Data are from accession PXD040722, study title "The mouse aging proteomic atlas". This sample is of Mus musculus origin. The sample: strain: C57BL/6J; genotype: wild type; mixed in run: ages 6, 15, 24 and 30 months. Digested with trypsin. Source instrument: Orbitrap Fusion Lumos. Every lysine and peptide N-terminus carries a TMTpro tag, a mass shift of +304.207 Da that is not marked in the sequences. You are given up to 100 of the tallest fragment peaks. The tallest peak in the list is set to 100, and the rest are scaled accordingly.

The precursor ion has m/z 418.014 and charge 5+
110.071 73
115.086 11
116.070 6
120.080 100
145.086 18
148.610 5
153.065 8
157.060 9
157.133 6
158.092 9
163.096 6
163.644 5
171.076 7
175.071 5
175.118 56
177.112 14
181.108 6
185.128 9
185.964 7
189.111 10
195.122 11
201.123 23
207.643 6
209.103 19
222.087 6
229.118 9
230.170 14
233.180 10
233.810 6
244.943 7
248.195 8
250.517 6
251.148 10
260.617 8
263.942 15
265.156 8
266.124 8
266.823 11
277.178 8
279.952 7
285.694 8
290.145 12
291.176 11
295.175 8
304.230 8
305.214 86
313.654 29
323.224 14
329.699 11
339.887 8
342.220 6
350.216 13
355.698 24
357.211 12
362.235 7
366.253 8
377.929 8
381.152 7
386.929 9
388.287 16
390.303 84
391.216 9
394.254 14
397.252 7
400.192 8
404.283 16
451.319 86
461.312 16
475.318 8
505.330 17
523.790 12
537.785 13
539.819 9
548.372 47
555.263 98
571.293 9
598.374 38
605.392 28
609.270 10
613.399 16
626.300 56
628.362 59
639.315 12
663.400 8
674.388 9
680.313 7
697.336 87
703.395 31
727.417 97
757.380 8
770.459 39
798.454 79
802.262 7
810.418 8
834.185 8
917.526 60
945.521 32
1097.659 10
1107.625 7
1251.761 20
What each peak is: 175.12 is y1 +R, 290.15 is y2 +D, 555.26 is y4 +HQ, 626.30 is y5 +A, 313.65 is y5^2, 697.34 is y6 +A, 810.42 is y7 +L, 680.31 is y12^2, 461.31 is b1 +R, 598.37 is b2 +H, 727.42 is b3 +E, 798.45 is b4 +A, 266.82 is b4^3, 945.52 is b5 +F, 537.79 is b6^2 +E, 158.09 is y1-17, 400.19 is y3-18, 609.27 is y5-17, 291.18 is b2-17^2, 355.70 is b3-17^2, 391.22 is b4-17^2, 770.46 is a4, 917.53 is a5, 157.13 is internal LA-28, 181.11 is internal AH-28, 185.13 is internal LA, 201.12 is internal DL-28, 209.10 is internal AH, 229.12 is internal DL, 266.12 is internal HQ, 381.15 is internal HQD, 110.07 is immonium H, 120.08 is immonium F, 305.21 is cleaved tag
Possible identities:
1) RHEAFESDLAAHQDR | 99%
Chemical formula: C82[13C]7H137N27[15N]2O29; Calculated mass: 2085.0313 Da; Matched intensity: 56%; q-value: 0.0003; Precursor neutral mass: 2085.034 Da; Order not shown by the fragments: S7-D8, H12-Q13